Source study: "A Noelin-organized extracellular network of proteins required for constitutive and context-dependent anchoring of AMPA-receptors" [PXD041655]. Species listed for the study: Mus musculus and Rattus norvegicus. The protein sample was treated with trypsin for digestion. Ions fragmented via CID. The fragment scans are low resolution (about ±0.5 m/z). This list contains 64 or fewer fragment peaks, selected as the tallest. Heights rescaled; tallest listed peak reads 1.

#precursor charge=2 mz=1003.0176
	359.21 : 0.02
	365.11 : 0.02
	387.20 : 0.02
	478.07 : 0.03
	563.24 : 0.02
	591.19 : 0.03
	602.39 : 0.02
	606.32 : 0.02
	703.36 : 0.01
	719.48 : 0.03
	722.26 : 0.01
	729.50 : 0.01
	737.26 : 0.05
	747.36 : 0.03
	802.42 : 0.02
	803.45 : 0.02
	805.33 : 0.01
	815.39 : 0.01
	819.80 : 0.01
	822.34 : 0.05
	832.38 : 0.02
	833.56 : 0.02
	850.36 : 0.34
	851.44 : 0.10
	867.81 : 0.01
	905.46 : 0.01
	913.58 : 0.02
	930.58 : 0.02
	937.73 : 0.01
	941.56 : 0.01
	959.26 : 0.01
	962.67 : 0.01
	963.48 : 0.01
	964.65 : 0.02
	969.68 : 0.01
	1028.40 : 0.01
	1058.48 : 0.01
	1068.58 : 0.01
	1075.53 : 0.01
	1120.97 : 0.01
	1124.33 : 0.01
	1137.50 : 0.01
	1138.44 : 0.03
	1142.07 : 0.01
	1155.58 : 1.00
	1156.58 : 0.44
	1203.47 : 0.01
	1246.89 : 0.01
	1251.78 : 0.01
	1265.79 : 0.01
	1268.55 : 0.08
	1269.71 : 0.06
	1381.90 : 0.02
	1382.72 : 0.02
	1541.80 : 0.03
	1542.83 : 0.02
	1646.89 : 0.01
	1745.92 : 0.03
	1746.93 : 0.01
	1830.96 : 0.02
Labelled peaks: 359.21 y3; 802.42 y7; 1155.58 y10; 1268.55 y11; 1541.80 y13; 1745.92 y15; 737.26 b6; 850.36 b7; 1075.53 b9; 1138.44 y10-NH3; 606.32 b5-H2O; 719.48 b6-H2O; 832.38 b7-H2O; 833.56 b7-NH3; 822.34 a7; 851.44 b7 M+1; 1156.58 y10 M+1; 1269.71 y11 M+1; 1542.83 y13 M+1; 1746.93 y15 M+1
Assignment: MKGFC[Carbamidomethyl]LIPQQSINEAIR, 99%
Formula: C87H145N25O25S2 | Calculated mass: 2004.0285 Da | Mass error: -3.9 ppm | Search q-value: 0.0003 | Measured neutral mass: 2004.021 Da